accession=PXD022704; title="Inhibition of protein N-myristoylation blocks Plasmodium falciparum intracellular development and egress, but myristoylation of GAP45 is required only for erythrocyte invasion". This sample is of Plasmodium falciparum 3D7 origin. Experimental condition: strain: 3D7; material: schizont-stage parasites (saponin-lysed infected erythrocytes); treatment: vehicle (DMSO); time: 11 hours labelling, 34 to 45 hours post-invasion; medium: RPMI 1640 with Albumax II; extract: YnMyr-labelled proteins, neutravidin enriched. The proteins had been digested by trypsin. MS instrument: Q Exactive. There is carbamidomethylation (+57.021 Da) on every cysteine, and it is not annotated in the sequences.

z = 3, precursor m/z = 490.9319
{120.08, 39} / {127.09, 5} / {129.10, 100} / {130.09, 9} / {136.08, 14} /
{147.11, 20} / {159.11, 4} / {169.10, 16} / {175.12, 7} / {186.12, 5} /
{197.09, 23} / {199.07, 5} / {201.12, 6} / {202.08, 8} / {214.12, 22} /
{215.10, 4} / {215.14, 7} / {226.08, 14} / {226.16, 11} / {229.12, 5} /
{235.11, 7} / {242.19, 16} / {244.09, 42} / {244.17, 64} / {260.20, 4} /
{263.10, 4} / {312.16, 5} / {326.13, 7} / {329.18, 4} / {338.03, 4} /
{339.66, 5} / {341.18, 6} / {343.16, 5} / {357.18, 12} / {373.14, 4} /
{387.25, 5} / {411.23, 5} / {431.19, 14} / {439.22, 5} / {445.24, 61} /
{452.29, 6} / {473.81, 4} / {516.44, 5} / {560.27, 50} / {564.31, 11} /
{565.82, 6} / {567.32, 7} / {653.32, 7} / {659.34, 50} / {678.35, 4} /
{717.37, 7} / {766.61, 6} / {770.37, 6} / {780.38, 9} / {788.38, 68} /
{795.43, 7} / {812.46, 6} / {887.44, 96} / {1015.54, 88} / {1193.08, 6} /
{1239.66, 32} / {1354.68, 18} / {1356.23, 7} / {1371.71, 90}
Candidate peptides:
- VNEIKVEVDSNPK - high
Monoisotopic mass: 1469.7726 Da
Bonds covered: 11 of 12
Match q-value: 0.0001
Taxon: Plasmodium falciparum
Observed mass: 1469.774 Da
Order not shown by the fragments: S10-N11
Peaks accounted for: 129.10: y1-H2O; 887.44: y8; 1371.71: y12; 1015.54: y9; 788.38: y7; 244.17: y2; 445.24: y4; 659.34: y6; 560.27: y5; 244.09: NE internal; 1239.66: y11-H2O; 197.09: b2-NH3; 214.12: b2; 147.11: y1; 1354.68: y12-NH3; 242.19: IK internal; 226.08: NE-H2O internal; 357.18: NEI internal; 226.16: y2-H2O; 130.09: y1-NH3; 202.08: SN internal; 795.43: b7-NH3; 567.32: b5-NH3; 326.13: b3-NH3; 341.18: y3-NH3; 770.37: y7-H2O; 812.46: b7; 201.12: VE-CO internal; 439.22: b4-NH3; 229.12: VE internal; 343.16: b3; 186.12: a2; 215.10: VD internal